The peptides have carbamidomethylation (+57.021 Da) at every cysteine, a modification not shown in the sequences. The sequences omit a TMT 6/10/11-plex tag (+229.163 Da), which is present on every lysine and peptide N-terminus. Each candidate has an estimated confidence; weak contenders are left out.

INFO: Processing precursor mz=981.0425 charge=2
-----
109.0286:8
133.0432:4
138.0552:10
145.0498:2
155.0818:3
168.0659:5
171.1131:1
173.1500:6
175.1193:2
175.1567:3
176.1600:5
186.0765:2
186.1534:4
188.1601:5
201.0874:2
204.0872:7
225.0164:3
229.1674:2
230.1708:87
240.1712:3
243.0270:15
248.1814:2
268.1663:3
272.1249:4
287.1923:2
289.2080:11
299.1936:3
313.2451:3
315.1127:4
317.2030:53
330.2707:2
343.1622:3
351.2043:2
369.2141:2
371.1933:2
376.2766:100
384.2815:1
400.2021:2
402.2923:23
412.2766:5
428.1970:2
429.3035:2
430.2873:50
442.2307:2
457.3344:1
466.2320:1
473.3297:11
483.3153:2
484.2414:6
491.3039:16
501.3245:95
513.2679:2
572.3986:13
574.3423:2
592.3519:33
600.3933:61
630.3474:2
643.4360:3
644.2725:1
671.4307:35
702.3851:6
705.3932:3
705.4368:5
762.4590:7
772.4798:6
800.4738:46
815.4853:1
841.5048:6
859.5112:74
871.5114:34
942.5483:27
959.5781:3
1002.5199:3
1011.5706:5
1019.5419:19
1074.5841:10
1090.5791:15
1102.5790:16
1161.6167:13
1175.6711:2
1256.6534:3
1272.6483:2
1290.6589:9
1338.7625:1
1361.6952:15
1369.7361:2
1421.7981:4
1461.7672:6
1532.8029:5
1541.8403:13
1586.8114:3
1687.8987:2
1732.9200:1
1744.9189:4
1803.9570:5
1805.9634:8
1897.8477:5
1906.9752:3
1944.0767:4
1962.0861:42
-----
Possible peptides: {"SIAVAEAACPGITDK": "99%"}
Chemical formula: C79[13C]8H147N19[15N]2O27S | Calculated monoisotopic mass: 1960.0705 Da | Explained intensity: 80% | Protein match: Serine/threonine-protein kinase 26 (STK26, Q9P289) | Order not fixed by the main ion series: none
Fragment matches: y1 (376.2766), y2 (491.3039), y3 (592.3519), y4 (705.4368), y5 (762.4590), y6 (859.5112), y7 (1019.5419), y8 (1090.5791), y9 (1161.6167), y10 (1290.6589), y11 (1361.6952), b1 (317.2030), b2 (430.2873), b3 (501.3245), b4 (600.3933), b5 (671.4307), b6 (800.4738), b7 (871.5114), b8 (942.5483), b9 (1102.5790), b11 (1256.6534), b12 (1369.7361), y3-H2O (574.3423), y6-H2O (841.5048), y7-NH3 (1002.5199), y10-H2O (1272.6483), b2-H2O (412.2766), b3-H2O (483.3153), a1 (289.2080), a2 (402.2923), a3 (473.3297), a4 (572.3986), a5 (643.4360), a6 (772.4798), a9 (1074.5841), int PG (155.0818), int AV (171.1131), int AE (201.0874), int PGI (268.1663), int AEA (272.1249), int CPG (315.1127), int AEAA (343.1622), int PGIT (369.2141), int AVAE (371.1933), int CPGI (428.1970), int PGITD (484.2414), C(cam) immonium (133.0432), cleaved tag (230.1708)

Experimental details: The analysed material came from Homo sapiens. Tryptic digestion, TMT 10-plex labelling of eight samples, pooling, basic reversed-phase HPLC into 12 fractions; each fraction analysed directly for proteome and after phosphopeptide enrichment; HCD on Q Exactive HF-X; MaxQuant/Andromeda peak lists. The sample: strain: iPSC line with NKX2-1 GFP and SFTPC tdTomato reporters; material: iPSC-derived alveolar epithelial type 2 cells; genotype: doxycycline-inducible KRAS G12D in AAVS1; extract: whole proteome; tmt mix: doxycycline vs vehicle. The digesting enzyme was trypsin. The instrument used was Q Exactive HF-X. Multiply charged fragments may be listed at their singly charged m/z, since the data were charge-deconvoluted.